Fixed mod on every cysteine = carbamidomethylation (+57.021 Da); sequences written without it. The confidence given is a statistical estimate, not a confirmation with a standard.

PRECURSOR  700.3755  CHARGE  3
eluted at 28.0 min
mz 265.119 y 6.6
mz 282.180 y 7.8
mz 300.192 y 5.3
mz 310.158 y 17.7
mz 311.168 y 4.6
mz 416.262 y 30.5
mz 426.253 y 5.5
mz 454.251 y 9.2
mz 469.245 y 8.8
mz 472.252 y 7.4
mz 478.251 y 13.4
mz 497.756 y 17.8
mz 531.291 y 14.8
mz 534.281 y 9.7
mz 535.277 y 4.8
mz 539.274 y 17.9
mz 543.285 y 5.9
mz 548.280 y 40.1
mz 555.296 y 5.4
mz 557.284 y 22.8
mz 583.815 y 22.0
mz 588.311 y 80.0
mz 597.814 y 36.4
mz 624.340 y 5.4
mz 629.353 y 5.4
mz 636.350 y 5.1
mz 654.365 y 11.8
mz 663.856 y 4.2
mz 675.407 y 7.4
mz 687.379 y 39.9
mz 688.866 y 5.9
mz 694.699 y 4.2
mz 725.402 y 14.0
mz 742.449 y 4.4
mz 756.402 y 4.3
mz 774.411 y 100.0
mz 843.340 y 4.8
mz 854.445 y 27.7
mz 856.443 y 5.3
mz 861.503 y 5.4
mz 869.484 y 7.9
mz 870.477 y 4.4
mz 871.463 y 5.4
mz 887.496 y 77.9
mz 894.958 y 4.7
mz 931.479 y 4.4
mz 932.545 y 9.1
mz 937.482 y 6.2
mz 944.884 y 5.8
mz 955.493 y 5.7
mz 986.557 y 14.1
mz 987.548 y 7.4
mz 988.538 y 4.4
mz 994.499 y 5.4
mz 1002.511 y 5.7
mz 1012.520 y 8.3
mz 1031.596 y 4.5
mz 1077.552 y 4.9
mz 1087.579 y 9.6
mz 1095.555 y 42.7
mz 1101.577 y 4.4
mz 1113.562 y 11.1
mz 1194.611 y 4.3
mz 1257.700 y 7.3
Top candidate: K(+226.08)VTVAETGTVLSVGDGIAR
Estimated confidence: probable, 85%
Runners-up: another sequence or form (unlikely, 15%)
Chemical formula: C90H155N25O30S | Explained intensity: 75% | Cleavages seen: 14 of 18 | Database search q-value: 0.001 | Protein: ATP synthase subunit alpha (atpA, Q07405) | Position in protein: 22-40 | Taxon: Myxococcus xanthus | Stretches of unproven order: K1-V2, G16-R19
Assignments: 774.411 (y8), 588.311 (y6), 887.496 (y9), 1095.555 (b9-H2O), 548.280 (b9-H2O²⁺), 687.379 (y7), 597.814 (b10-H2O²⁺), 416.262 (y4), 854.445 (b6), 557.284 (b9²⁺), 497.756 (b8-H2O²⁺), 531.291 (y5), 986.557 (y10), 725.402 (b5), 478.251 (b7²⁺), 654.365 (b4), 1113.562 (b9), 454.251 (b2), 469.245 (b7-H2O²⁺), 1012.520 (b8), 869.484 (y9-H2O), 282.180 (int VTV-H2O), 937.482 (b7-H2O), 955.493 (b7), 426.253 (a2), 994.499 (b8-H2O), 555.296 (b3), 300.192 (int VTV), 636.350 (b4-H2O), 870.477 (y9-NH3), 1194.611 (b10-H2O), 694.699 (parent-NH3³⁺)

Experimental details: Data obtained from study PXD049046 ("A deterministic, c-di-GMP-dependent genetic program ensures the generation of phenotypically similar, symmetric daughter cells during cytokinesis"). Sampled organism(s): Myxococcus xanthus. The sample: material: cells; treatment: biotin 100 µM and cephalexin 35 µg/ml; time: 4 h; medium: 1% CTT liquid medium; extract: streptavidin enrichment of biotinylated proteins, on-bead tryptic digest. Digestion of the proteins employed trypsin. For these measurements the instrument was Orbitrap Exploris 480 and fragmentation was done by HCD.